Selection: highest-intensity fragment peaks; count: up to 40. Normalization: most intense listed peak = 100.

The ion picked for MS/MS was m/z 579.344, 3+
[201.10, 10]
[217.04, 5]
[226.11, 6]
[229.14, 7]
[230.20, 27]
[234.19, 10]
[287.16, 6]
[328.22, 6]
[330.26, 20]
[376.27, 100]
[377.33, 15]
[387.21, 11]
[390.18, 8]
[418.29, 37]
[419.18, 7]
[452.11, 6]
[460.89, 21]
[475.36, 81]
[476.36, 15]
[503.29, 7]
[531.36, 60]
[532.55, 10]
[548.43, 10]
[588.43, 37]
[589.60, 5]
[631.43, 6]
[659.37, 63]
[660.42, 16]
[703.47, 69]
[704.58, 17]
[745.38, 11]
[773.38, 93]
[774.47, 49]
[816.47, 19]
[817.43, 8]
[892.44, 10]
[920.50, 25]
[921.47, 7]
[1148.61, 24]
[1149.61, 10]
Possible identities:
#1 (+229.16)-GMLQNFLDLVK(+229.16), near certain, 99%
Calculated monoisotopic mass: 1735.0108 Da
Share of listed intensity explained: 88%
Bonds covered: 10 of 10
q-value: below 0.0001
From protein: Trehalase (Treh, Q9JLT2)
Residues: 192-202
Organism: Mus musculus
Ions assigned: 376.27: y1 +K(+229.16) | 475.36: y2 +V | 588.43: y3 +L | 703.47: y4 +D | 816.47: y5 +L | 287.16: b1 +(+229.16)-G | 418.29: b2 +M | 531.36: b3 +L | 659.37: b4 +Q | 330.26: b4^2 | 773.38: b5 +N | 387.21: b5^2 | 920.50: b6 +F | 460.89: b6^2 | 1148.61: b8 +LD | 390.18: a2 | 503.29: a3 | 377.33: y1 M+1 | 419.18: b2 M+1 | 476.36: y2 M+1 | 532.55: b3 M+1 | 589.60: y3 M+1 | 660.42: b4 M+1 | 704.58: y4 M+1 | 774.47: b5 M+1 | 817.43: y5 M+1 | 921.47: b6 M+1 | 1149.61: b8 M+1

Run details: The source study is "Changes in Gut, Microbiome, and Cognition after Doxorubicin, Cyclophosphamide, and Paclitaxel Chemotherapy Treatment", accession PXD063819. Organism of origin: Mus musculus. Proteolytic enzyme: trypsin. The data come from Orbitrap Eclipse. Low-resolution MS/MS; allow 0.5 m/z on fragment masses.